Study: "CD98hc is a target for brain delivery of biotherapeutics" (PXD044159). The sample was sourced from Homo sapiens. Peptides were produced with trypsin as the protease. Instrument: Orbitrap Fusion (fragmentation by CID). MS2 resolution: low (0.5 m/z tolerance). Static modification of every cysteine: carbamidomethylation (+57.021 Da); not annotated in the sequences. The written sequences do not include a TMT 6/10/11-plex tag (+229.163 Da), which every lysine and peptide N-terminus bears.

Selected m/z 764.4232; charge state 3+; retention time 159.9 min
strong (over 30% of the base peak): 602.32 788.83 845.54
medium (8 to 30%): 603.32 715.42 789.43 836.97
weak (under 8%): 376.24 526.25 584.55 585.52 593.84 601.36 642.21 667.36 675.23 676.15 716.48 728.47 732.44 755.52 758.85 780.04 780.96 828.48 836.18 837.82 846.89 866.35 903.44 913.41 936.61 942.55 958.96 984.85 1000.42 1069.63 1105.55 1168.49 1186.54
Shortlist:
#1 PDAELSASSVYNLLPEK (prob. 99%)
Share of listed intensity explained: 76% | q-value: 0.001 | Source protein: Alpha-2-macroglobulin (A2M, P01023) | Protein positions: 609-625 | Order not shown by the fragments: P1-L5, S6-A7, S9-V10, Y11-N12, P15-K17
Identified fragments:
y3	602.32
y3+i	603.32
y4	715.42
b12²⁺	732.44
b5	755.52
b13-H2O²⁺	780.04
b13²⁺	788.83
b14²⁺	845.54
b7	913.41
b8	1000.42
y7	1105.55
b10	1186.54